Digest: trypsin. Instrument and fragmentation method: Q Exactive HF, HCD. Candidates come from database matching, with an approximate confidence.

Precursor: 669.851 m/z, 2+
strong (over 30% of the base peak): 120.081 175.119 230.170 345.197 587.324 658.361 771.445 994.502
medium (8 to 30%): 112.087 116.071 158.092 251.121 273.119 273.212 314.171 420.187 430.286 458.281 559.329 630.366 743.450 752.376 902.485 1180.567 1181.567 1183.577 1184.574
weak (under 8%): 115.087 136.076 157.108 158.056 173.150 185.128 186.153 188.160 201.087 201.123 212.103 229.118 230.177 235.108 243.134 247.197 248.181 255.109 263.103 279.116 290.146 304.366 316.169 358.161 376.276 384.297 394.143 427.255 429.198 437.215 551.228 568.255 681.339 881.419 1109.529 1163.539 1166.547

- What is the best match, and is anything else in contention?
  [+229.1629]-DLEALMFDR
Conf.: high

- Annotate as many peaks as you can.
  - 112.087: R-NH3 immonium
- 120.081: F immonium
- 157.108: y1-H2O
- 158.092: y1-NH3
- 175.119: y1
- 185.128: int AL
- 201.087: int EA
- 230.170: tag ion
- 235.108: int FD-CO
- 243.134: int LE
- 251.121: int MF-CO
- 263.103: int FD
- 273.119: y2-NH3
- 279.116: int MF
- 290.146: y2
- 314.171: int LEA
- 316.169: int ALM
- 345.197: b1
- 394.143: int MFD
- 420.187: y3-NH3
- 427.255: int LEAL
- 430.286: a2
- 437.215: y3
- 458.281: b2
- 551.228: y4-NH3
- 559.329: a3
- 568.255: y4
- 587.324: b3
- 630.366: a4
- 658.361: b4
- 681.339: y5
- 743.450: a5
- 752.376: y6
- 771.445: b5
- 881.419: y7
- 902.485: b6
- 994.502: y8

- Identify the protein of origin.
  Phosphoglucomutase-1 (PGM1, P36871), residues 444 to 452.

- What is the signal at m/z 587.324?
  Ion: b3. m/z: 587.324. Corresponds to the first 3 residues (DLE), charge 1+.